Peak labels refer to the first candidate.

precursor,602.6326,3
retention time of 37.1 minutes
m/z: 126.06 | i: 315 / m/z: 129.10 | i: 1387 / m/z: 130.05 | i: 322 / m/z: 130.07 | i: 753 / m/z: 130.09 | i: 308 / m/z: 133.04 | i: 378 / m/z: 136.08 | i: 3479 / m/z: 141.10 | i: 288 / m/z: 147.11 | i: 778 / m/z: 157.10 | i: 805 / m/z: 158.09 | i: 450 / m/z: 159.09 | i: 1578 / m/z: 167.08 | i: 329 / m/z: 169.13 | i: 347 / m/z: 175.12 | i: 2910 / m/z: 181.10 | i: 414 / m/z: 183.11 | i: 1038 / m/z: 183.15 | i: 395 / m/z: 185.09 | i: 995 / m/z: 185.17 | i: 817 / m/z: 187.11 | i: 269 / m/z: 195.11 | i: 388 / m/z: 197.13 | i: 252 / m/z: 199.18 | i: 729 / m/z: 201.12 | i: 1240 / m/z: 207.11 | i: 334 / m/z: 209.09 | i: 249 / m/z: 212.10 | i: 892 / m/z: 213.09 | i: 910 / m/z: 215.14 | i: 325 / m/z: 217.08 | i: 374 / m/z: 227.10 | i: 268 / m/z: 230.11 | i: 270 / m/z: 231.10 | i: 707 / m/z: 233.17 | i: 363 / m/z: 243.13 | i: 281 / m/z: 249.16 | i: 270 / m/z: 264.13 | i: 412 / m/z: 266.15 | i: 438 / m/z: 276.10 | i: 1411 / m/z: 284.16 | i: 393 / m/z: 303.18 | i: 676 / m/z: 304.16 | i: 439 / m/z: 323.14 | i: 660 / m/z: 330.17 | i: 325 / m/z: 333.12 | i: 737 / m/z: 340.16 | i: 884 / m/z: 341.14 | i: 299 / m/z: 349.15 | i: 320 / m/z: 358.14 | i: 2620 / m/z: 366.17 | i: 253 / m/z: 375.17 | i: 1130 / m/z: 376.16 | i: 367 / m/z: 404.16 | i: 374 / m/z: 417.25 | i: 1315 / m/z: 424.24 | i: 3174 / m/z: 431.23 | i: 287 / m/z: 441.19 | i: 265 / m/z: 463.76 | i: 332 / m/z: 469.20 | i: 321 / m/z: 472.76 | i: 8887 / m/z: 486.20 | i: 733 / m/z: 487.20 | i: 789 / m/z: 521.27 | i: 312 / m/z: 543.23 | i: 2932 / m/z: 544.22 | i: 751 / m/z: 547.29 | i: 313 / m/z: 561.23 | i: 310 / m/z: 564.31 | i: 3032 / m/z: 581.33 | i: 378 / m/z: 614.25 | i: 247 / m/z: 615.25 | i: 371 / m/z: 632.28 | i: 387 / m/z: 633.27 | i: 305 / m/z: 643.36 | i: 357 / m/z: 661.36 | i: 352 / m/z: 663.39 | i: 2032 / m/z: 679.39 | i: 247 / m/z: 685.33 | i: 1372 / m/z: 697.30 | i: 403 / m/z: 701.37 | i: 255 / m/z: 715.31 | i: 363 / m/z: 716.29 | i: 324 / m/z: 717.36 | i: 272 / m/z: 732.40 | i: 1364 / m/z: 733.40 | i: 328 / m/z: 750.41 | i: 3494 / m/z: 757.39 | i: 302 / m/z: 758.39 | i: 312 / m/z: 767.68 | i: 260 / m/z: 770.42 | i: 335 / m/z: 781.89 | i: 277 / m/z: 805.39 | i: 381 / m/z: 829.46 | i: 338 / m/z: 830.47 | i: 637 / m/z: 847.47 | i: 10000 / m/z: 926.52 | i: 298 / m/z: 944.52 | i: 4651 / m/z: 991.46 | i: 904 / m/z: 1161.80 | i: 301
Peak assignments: 157.10: internal PS-CO; 158.09: y1-NH3; 167.08: internal PS-H2O; 175.12: y1; 185.09: internal PS; 187.11: internal SV; 195.11: internal PP; 201.12: a2; 209.09: internal EP-H2O; 212.10: internal GAT-H2O; 213.09: internal TE-H2O; 215.14: internal LE-CO; 227.10: internal EP; 230.11: internal GAT; 231.10: internal TE; 243.13: internal LE; 266.15: internal PSV-H2O; 276.10: internal M[Oxidation]Q; 284.16: internal PSV; 304.16: y2; 333.12: internal M[Oxidation]QG; 358.14: b3-H2O; 375.17: internal VM[Oxidation]Q; 376.16: b3; 404.16: internal M[Oxidation]QGA; 417.25: y3; 424.24: y7^2+; 431.23: internal PSVF; 463.76: y8-H2O^2+; 472.76: y8^2+; 486.20: b4-H2O; 543.23: b5-H2O; 544.22: b5-NH3; 547.29: y4-NH3; 561.23: b5; 564.31: y4; 615.25: b6-NH3; 632.28: b6; 663.39: y5; 715.31: b7-H2O; 716.29: b7-NH3; 732.40: y6-H2O; 733.40: y6-NH3; 750.41: y6; 829.46: y7-H2O; 847.47: y7; 926.52: y8-H2O; 944.52: y8
First choice: EVM[Oxidation]QGATEPPSVFLER 99%
Monoisotopic mass: 1804.8666 Da | Precursor error: +5.2 ppm | Share of listed intensity explained: 70% | Bond coverage: 11 of 15 | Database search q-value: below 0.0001 | Source protein: LOC72520 protein (LOC72520, Q811J2) | Protein's organism: Mus musculus | Precursor neutral mass: 1804.876 Da

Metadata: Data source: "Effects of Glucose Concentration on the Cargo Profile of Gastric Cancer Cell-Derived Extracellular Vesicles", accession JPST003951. Source species: Mus musculus. Recorded for this sample: strain: GAN-KP gastric cancer cells; material: extracellular vesicles from conditioned medium. Digestion protease: trypsin. Mass spectrometer: Q Exactive.